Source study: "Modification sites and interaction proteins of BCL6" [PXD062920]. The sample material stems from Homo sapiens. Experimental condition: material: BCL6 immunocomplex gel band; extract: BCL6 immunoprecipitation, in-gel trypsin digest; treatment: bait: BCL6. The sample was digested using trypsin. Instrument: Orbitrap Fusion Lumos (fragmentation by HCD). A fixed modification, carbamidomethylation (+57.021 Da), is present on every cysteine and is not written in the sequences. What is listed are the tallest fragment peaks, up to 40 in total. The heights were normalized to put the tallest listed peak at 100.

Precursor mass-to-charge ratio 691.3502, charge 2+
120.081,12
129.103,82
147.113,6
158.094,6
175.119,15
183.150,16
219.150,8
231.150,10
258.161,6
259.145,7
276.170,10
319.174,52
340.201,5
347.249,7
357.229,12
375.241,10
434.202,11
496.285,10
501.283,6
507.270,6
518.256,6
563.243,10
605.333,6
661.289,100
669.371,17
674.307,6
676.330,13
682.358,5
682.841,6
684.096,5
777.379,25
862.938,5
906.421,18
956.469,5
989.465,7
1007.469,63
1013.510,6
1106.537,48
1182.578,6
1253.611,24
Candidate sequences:
- KFVTETLEDGSR [99%]
Modified residues: none
Monoisotopic mass: 1380.6885 Da
Error: -1.9 ppm
Share of listed intensity explained: 54%
Bond coverage: 10 of 11
Protein match: Testis-expressed protein 10 (TEX10, Q9NXF1)
Position in protein: 462-473
Protein's organism: Homo sapiens
Neutral mass: 1380.686 Da
Peak annotations: imm. F 120.081, y1-NH3 158.094, y1 175.119, b2-H2O 258.161, b2-NH3 259.145, b2 276.170, y3 319.174, a3 347.249, b3-H2O 357.229, b3 375.241, y4 434.202, y5 563.243, b5 605.333, y6 676.330, prec-NH3++ 682.841, y7 777.379, y8 906.421, y9-H2O 989.465, y9 1007.469, y10 1106.537, y11 1253.611